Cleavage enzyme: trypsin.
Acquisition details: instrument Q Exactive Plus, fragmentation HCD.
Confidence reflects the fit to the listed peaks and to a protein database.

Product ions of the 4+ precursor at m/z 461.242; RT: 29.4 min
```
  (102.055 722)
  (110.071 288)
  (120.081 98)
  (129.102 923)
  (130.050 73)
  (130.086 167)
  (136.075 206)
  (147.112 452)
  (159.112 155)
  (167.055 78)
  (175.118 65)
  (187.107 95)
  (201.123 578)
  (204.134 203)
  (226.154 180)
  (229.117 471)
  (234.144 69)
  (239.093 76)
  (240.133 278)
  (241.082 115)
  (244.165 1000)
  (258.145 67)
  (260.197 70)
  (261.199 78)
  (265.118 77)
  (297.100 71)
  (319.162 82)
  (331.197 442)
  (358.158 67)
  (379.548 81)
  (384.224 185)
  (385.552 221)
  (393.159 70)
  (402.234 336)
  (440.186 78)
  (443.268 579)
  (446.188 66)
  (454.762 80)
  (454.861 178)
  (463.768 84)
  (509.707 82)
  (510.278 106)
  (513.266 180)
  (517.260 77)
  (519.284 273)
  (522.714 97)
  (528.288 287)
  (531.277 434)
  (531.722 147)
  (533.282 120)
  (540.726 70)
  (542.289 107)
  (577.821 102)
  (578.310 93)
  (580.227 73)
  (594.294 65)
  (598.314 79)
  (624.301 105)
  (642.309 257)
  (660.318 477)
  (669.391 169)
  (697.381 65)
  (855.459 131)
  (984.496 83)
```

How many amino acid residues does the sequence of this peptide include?
Residue count: 17.

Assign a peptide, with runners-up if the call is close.
VEEKPAKVDSVEEASPK
Assignment confidence: confident, 99%
Other contenders: none

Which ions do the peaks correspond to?
244.165 is y2+, 129.102 is y1-H2O+, 102.055 is imm(E), 201.123 is a2+, 660.318 is y6+, 229.117 is b2+, 147.112 is y1+, 331.197 is y3+, 531.277 is y5+, 402.234 is y4+, 240.133 is int(EK-H2O), 642.309 is y6-H2O+, 384.224 is y4-H2O+, 513.266 is y5-H2O+, 226.154 is y2-H2O+, 130.086 is y1-NH3+, 159.112 is int(SV-CO), 533.282 is b10-H2O++, 542.289 is b10++, 187.107 is int(SV), 319.162 is b6-NH3++, 598.314 is int(PAKVDS), 258.145 is int(EK), 358.158 is b3+